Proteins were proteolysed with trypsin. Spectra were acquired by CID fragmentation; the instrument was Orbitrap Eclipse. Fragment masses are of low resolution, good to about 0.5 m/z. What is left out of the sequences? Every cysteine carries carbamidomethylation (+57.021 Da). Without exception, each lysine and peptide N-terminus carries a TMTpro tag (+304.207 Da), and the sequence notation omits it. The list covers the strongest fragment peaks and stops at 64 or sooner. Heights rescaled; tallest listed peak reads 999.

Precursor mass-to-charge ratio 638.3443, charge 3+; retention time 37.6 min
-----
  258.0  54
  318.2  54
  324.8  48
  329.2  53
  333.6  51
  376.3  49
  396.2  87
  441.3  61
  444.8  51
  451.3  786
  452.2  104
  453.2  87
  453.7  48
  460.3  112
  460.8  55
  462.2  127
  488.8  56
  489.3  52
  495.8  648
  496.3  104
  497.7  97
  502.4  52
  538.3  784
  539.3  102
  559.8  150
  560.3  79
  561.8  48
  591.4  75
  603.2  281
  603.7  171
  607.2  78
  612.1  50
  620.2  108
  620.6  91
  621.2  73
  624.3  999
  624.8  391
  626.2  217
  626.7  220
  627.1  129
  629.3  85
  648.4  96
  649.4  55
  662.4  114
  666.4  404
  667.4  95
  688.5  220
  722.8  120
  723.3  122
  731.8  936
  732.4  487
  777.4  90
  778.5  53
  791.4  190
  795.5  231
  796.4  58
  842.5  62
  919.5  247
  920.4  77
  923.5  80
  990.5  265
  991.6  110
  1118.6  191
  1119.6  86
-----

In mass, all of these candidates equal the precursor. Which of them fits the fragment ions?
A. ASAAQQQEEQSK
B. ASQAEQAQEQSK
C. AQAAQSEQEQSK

B (ASQAEQAQEQSK). b and y ion matches: 7 for A, 17 for B and 10 for C.

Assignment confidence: 99%
Assignments: 624.3 b9²⁺, 731.8 b11²⁺, 451.3 y1, 538.3 y2, 495.8 b7²⁺, 666.4 y3, 990.5 b7, 919.5 b6, 795.5 y4, 626.7 y8²⁺, 688.5 b10²⁺, 1118.6 b8, 791.4 b5, 559.8 b8²⁺, 460.3 b6²⁺, 991.6 b7 iso1, 452.2 y1 iso1, 539.3 y2 iso1, 497.7 y6²⁺, 648.4 y3-H2O, 667.4 y3 iso1, 777.4 y4-H2O, 1119.6 b8 iso1, 923.5 y5, 920.4 b6 iso1, 591.4 b3, 796.4 y4 iso1, 488.8 y6-H2O²⁺, 333.6 y3²⁺, 376.3 b1, 561.8 y7²⁺